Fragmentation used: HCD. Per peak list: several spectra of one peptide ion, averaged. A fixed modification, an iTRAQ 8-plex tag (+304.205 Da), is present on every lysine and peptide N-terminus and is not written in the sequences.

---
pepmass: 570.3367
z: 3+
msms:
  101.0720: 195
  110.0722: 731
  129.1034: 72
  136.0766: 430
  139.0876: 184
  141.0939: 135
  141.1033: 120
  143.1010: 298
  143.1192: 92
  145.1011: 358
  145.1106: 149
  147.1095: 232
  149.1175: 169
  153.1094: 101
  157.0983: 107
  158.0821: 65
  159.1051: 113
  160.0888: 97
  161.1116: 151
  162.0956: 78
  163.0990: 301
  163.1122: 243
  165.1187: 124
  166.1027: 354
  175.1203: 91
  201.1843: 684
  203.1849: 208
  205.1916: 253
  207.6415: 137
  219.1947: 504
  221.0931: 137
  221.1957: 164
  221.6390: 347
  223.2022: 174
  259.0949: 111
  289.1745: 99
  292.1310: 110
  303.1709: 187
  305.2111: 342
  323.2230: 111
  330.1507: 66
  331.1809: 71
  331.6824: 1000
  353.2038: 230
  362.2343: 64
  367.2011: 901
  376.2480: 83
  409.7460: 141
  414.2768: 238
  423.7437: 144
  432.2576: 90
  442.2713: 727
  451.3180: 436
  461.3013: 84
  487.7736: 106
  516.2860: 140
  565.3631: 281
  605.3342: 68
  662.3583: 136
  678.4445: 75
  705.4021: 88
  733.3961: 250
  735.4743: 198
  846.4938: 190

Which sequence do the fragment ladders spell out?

The precursor m/z of 570.3367 at charge 3+ translates to a neutral mass of 1707.988 Da.

The y series is read from the C-terminus and starts from water plus a proton (19.018):
y1 451.3180: +432.3002 = K(+304.21)
y2 565.3631: +114.0451 = N
y3 678.4445: +113.0814 = L/I
y4 735.4743: +57.0298 = G
From the last y ion to the intact peptide (MH+): 973.52 = a gap, not read here

Start at 1.007 (a proton) and follow the b series from the N-terminus:
b1 442.2713: +441.2640 = H with the terminal +304.21
b2 605.3342: +163.0629 = Y
b3 662.3583: +57.0241 = G
b4 733.3961: +71.0378 = A
b5 846.4938: +113.0977 = L/I

The complement of y 735.4743 lies 128.03 from b 846.4938: Q

Match: HYGALQGLNK, calculated mass 1707.988 Da. Telling L from I takes more than these masses.

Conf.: 99%
What each peak is:
- imm(Q), 101.0720
- imm(H), 110.0722
- imm(Y), 136.0766
- internal YG, 221.0931
- b1++, 221.6390
- internal YGA, 292.1310
- b2++, 303.1709
- tag ion, 305.2111
- b3++, 331.6824
- b4++, 367.2011
- a1, 414.2768
- b5++, 423.7437
- b1, 442.2713
- y1, 451.3180
- b6++, 487.7736
- b7++, 516.2860
- y2, 565.3631
- b2, 605.3342
- b3, 662.3583
- y3, 678.4445
- a4, 705.4021
- b4, 733.3961
- y4, 735.4743
- b5, 846.4938